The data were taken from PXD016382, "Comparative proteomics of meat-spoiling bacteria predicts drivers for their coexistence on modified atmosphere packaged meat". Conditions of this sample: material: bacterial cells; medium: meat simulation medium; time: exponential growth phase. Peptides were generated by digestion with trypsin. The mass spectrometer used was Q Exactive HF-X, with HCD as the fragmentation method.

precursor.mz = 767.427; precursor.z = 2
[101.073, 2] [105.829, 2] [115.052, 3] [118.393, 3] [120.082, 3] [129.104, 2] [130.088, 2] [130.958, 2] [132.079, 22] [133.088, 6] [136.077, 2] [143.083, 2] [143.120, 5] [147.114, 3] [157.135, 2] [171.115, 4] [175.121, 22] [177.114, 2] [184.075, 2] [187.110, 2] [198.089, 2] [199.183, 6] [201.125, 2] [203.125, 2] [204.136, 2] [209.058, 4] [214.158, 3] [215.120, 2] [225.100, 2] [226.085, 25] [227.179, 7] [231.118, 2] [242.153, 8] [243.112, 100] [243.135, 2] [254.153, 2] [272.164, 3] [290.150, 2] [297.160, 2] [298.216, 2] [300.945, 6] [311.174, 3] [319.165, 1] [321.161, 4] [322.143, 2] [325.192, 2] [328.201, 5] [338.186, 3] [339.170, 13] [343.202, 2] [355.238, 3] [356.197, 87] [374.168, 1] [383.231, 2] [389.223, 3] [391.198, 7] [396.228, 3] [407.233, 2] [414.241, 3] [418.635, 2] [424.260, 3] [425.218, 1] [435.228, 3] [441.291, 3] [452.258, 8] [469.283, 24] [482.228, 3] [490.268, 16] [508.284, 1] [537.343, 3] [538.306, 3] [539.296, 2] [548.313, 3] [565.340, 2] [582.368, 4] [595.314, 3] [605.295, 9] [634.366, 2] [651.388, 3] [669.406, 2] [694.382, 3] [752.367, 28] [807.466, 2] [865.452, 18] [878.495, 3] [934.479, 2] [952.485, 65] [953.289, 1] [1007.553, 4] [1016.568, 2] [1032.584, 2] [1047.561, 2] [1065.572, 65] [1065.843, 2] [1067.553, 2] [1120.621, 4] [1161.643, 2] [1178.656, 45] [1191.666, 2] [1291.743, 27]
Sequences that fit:
1. NQLLLSIFDVTDR - 99%
Modified residues: none; Molecular formula: C68H112N18O22; Bond coverage: 11 of 12; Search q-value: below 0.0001; Protein's organism: Carnobacterium divergens; Measured neutral mass: 1532.839 Da
Peak identities: 101.073 (immonium Q); 120.082 (immonium F); 175.121 (y1); 199.183 (int LL-CO); 201.125 (int LS); 214.158 (int QL-CO); 225.100 (b2-H2O); 226.085 (b2-NH3); 227.179 (int LL); 242.153 (int QL); 243.112 (b2); 290.150 (y2); 328.201 (a3); 338.186 (b3-H2O); 339.170 (b3-NH3); 355.238 (int QLL); 356.197 (b3); 374.168 (y3-NH3); 391.198 (y3); 452.258 (b4-NH3); 469.283 (b4); 490.268 (y4); 565.340 (b5-NH3); 582.368 (b5); 605.295 (y5); 651.388 (b6-H2O); 669.406 (b6); 752.367 (y6); 865.452 (y7); 934.479 (y8-H2O); 952.485 (y8); 1047.561 (y9-H2O); 1065.572 (y9); 1178.656 (y10); 1291.743 (y11)
Looks chimeric with: GLTAAIEAIVLYDGK, 2+, precursor 767.44. Ions: 147.114 (y1); 171.115 (b2); 204.136 (y2); 272.164 (b3); 319.165 (y3); 343.202 (b4); 414.241 (b5); 482.228 (y4); 595.314 (y5); 694.382 (y6); 807.466 (y7); 1007.553 (y9)